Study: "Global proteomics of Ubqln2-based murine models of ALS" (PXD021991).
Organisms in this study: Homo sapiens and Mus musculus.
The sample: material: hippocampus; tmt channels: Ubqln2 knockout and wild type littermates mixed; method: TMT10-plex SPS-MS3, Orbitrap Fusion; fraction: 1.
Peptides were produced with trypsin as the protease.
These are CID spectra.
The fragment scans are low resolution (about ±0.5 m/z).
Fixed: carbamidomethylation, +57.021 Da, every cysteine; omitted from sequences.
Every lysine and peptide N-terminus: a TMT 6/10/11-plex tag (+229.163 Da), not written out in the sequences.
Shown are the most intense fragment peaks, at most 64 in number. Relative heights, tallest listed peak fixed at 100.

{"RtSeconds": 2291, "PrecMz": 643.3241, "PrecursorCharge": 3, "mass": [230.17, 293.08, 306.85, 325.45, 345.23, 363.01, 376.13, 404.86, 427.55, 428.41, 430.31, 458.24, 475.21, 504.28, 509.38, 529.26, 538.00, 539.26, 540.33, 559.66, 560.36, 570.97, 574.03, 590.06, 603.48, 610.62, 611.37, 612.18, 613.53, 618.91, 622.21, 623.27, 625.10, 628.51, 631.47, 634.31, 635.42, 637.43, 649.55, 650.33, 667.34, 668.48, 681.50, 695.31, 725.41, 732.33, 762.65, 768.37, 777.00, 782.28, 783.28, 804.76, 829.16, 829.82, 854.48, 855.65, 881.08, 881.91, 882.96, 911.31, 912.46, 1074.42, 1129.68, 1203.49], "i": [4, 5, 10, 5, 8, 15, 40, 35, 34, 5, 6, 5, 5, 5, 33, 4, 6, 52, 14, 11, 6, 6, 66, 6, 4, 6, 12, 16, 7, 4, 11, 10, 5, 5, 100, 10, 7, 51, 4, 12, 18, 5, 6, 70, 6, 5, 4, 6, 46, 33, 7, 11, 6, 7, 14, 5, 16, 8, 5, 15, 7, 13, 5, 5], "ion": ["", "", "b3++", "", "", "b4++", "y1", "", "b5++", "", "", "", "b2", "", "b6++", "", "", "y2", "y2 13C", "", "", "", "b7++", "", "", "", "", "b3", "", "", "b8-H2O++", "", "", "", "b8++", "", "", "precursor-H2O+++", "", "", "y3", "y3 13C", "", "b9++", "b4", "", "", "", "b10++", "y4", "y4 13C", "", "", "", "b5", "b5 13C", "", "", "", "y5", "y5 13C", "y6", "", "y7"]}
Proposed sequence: MNHLEYEDQYK
Chance of being right: 99%
Calculated mass: 1926.9551 Da | Error: -2.4 ppm | Cleavages seen: 9 of 10 | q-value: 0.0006 | Protein match: Double-strand-break repair protein rad21 homolog (Rad21, Q61550) | Location: 206-216 | Order not fixed by the main ion series: M1-N2